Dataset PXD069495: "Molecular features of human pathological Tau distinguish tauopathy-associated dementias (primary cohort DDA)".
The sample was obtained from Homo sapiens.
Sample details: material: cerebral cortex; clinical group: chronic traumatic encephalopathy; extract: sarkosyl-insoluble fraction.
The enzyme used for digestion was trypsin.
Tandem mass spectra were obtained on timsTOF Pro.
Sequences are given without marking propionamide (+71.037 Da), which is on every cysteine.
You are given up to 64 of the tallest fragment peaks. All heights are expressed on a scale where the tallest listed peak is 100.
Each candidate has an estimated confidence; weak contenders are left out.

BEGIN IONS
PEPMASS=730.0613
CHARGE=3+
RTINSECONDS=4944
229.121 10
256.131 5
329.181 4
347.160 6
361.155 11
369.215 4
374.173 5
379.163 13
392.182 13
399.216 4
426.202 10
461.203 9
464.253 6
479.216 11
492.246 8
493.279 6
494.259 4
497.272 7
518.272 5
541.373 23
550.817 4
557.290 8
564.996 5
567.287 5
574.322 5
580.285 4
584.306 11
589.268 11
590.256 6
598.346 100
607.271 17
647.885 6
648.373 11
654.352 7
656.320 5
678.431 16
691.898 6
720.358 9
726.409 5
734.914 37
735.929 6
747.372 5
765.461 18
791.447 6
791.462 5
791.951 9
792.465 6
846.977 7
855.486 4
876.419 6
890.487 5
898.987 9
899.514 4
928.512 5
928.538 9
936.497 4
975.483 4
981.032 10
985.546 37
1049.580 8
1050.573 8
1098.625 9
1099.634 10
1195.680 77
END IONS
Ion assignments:
y5+	541.373
y6+	678.431
y7+	765.461
y8+	928.538
y9+	985.546
y9++	493.279
y10+	1098.625
y11+	1195.680
y11++	598.346
y12++	647.885
y14++	734.914
y15++	791.447
y16++	855.486
y17++	898.987
b2+	229.121
b3+	392.182
b4+	479.216
b5+	607.271
b6+	720.358
y14-NH3++	726.409
y16-NH3++	846.977
y17-NH3++	890.487
b3-H2O+	374.173
b4-H2O+	461.203
b5-H2O+	589.268
b5-NH3+	590.256
b8-H2O+	876.419
b9-H2O+	975.483
int. SQI	329.181
int. YSQ	379.163
int. LYSQ	492.246
y15++ iso1	791.951
y10+ iso1	1099.634
Candidate: DLYSQISSVPIGYSHPALLK (99%)
Modifications: none
Molecular formula: C101H158N24O30
Precursor mass error: +2.1 ppm
Matched intensity: 73%
Backbone bonds with an ion: 13 of 19
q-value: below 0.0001
From protein: 4-aminobutyrate aminotransferase, mitochondrial (ABAT, P80404)
Location: 95-114
Taxon: Homo sapiens
Observed mass: 2187.162 Da
Peptide ends: one end was not made by the enzyme
Residues whose order the peaks leave open: D1-L2, P16-K20